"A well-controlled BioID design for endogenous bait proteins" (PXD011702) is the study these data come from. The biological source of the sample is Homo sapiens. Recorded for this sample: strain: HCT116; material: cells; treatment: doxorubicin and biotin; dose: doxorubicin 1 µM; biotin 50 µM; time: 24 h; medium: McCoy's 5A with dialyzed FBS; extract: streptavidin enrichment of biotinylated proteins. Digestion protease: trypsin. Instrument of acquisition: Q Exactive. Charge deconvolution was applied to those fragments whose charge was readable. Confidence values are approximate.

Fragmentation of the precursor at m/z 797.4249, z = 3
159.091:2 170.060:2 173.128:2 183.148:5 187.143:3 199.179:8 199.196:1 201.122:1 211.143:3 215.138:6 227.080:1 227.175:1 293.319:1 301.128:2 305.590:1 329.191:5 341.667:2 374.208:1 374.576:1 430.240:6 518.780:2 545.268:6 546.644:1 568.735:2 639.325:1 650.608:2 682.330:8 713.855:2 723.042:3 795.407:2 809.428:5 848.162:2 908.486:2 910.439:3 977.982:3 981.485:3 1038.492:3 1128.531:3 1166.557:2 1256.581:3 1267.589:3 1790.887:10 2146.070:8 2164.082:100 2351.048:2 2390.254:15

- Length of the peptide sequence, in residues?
  21 residues in total.

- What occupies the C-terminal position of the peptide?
  Arginine (R)

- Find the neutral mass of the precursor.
  The m/z less the proton mass (1.00728), all multiplied by 3, is 2389.253 Da.

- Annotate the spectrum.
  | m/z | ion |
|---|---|
| 329.191 | y_3 |
| 430.240 | y_4 |
| 545.268 | y_5 |
| 682.330 | y_6 |
| 341.667 | y_6 2+ |
| 795.407 | y_7 |
| 910.439 | y_8 |
| 981.485 | y_9 |
| 1128.531 | y_10 |
| 1256.581 | y_11 |
| 713.855 | y_13 2+ |
| 1790.887 | y_16 |
| 2164.082 | y_19 |
| 227.175 | b_2 |
| 2146.070 | y_19-H2O |
| 199.179 | a_2 |
| 2390.254 | precursor |
| 183.148 | int IP-CO |
| 211.143 | int IP |
| 301.128 | int YH |
| 374.208 | int PIY |
| 639.325 | int PIYHQ |

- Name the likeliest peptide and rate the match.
  LIPIYHQVAVQFADLHDTPGR
Match confidence: secure, 99%

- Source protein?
  Acetyl-CoA carboxylase 1 (ACACA, Q13085), residues 2175 to 2195.